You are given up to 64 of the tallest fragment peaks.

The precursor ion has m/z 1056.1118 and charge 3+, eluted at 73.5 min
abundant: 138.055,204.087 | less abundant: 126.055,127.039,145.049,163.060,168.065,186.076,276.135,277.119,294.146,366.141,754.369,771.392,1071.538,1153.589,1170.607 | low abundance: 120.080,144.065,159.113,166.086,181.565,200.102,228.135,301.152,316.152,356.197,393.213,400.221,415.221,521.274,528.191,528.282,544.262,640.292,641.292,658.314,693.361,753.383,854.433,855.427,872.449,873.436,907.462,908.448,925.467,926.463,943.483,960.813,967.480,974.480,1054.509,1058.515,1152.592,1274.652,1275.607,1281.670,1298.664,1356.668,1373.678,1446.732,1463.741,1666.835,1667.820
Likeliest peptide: SVEVEN[Glycan:HexNAc2Hex8]ITAQVQF
Assignment confidence: 0.90
Modifications: an N-glycan of composition HexNAc2Hex8 on N6; Formula: C128H208N18O73; Theoretical neutral mass: 3165.3117 Da; Bonds covered: 10 of 12; Protein match: Transmembrane protein 106B (TMEM106B, Q9NUM4); Taxon: Homo sapiens; Precursor neutral mass: 3165.314 Da; Order taken from the database: S1-E3
Marked peaks: 166.086: y1, 294.146: y2, 393.213: y3, 521.274: y4, 693.361: y6, 316.152: b3, 415.221: b4, 544.262: b5, 658.314: b6, 771.392: b7, 872.449: b8, 943.483: b9, 1071.538: b10, 1170.607: b11, 1298.664: b12, 276.135: y2-H2O, 277.119: y2-NH3, 640.292: b6-H2O, 753.383: b7-H2O, 754.369: b7-NH3, 854.433: b8-H2O, 925.467: b9-H2O, 1054.509: b10-NH3, 1152.592: b11-H2O, 1153.589: b11-NH3, 159.113: a2, 138.055: HexNAc fragment, 144.065: HexNAc fragment, 168.065: HexNAc-2H2O, 186.076: HexNAc-H2O, 204.087: HexNAc, 366.141: HexHexNAc, 528.191: Hex2HexNAc, 1463.741: Y0, 1666.835: Y1, 200.102: int AQ, 228.135: int NI, 301.152: int TAQ, 356.197: int QVQ, 400.221: int NITA, 120.080: F immonium, 926.463: b9-H2O iso1

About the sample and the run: Origin (species): Homo sapiens. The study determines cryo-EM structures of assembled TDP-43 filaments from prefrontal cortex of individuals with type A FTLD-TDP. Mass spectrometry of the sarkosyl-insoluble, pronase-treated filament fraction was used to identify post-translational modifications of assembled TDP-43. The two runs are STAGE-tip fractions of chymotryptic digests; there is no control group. Proteolysis: chymotrypsin. The instrument in this experiment was Orbitrap Eclipse; ions were fragmented by HCD.